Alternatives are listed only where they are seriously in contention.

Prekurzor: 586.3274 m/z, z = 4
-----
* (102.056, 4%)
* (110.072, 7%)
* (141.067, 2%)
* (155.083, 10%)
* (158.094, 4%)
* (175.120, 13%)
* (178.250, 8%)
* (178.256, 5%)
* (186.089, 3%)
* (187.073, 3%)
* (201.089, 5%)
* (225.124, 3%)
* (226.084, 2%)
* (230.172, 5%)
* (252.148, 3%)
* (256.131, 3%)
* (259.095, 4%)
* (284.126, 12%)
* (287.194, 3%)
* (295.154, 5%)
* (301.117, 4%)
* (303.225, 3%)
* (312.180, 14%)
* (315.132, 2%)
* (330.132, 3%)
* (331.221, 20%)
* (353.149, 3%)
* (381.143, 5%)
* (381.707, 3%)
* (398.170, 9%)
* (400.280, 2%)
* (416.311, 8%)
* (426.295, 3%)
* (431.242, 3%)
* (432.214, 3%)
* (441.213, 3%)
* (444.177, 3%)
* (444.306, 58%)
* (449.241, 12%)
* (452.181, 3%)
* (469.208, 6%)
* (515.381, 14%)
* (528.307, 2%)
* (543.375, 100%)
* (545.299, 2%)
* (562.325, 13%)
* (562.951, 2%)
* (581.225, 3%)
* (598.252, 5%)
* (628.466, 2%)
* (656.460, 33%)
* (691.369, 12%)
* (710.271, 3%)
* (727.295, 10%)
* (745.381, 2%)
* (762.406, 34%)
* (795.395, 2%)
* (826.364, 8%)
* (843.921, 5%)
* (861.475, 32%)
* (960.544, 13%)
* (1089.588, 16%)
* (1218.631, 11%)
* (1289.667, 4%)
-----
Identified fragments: 102.056 is imm E, 110.072 is imm H, 155.083 is int(PG), 158.094 is y1-17, 175.120 is y1, 186.089 is int(NA), 187.073 is int(GE), 201.089 is int(AE), 225.124 is y3(2+), 230.172 is tag ion, 259.095 is int(EE), 284.126 is int(PGE), 295.154 is y2-17, 301.117 is int(GEN), 303.225 is a1, 312.180 is y2, 315.132 is int(ENA), 330.132 is int(AEE), 331.221 is b1, 381.707 is y6(2+), 398.170 is int(PGEN), 416.311 is a2, 426.295 is b2-18, 431.242 is y7(2+), 432.214 is y3-17, 444.177 is int(ENAE), 444.306 is b2, 449.241 is y3, 469.208 is int(PGENA), 515.381 is a3, 543.375 is b3, 545.299 is y9(2+), 562.325 is y4, 562.951 is y15(3+), 598.252 is int(PGENAE), 628.466 is a4, 656.460 is b4, 691.369 is y5, 745.381 is y6-17, 762.406 is y6, 795.395 is y14(2+), 843.921 is y15(2+), 861.475 is y7, 960.544 is y8, 1089.588 is y9, 1218.631 is y10, 1289.667 is y11
Match: [TMT6plex]-TLVLPGENAEEVVAELHHR
How sure: confident
Modified residues: a TMT 6/10/11-plex tag on the N-terminus | Monoisotopic mass: 2341.2593 Da | Explained intensity: 89% | Bonds covered: 16 of 18 | From protein: CRISPR-associated HD domain protein (Dhaf_2186, B8FSK9) | Protein positions: 296-314 | Organism: Desulfitobacterium hafniense

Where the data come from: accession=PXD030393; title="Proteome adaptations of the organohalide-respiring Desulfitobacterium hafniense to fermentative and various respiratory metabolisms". The sample was prepared from Desulfitobacterium hafniense DCB-2. Conditions of this sample: strain: DCB-2; material: cells; extract: OFF-Gel peptide fraction; fraction: 03. Digestion enzyme: trypsin. Setup: Orbitrap Fusion Lumos, HCD.